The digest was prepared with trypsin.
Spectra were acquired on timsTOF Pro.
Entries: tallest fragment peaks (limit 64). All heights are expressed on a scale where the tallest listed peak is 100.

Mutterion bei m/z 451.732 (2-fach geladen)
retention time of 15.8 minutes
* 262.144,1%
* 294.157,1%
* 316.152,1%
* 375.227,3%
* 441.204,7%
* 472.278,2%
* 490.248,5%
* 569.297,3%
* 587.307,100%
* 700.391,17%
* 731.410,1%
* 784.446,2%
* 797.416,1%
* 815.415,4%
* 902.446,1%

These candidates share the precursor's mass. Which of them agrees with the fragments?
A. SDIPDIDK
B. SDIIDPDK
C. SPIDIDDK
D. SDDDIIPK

A
For the b and y ions, the match counts are 8 for A, 6 for B, 3 for C and 2 for D.

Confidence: 0.99
Assigned peaks:
| m/z | ion |
|---|---|
| 262.144 | y2 |
| 294.157 | y5++ |
| 316.152 | b3 |
| 375.227 | y3 |
| 441.204 | int(DIPD) |
| 490.248 | y4 |
| 569.297 | y5-H2O |
| 587.307 | y5 |
| 700.391 | y6 |
| 797.416 | y7-H2O |
| 815.415 | y7 |
| 902.446 | p |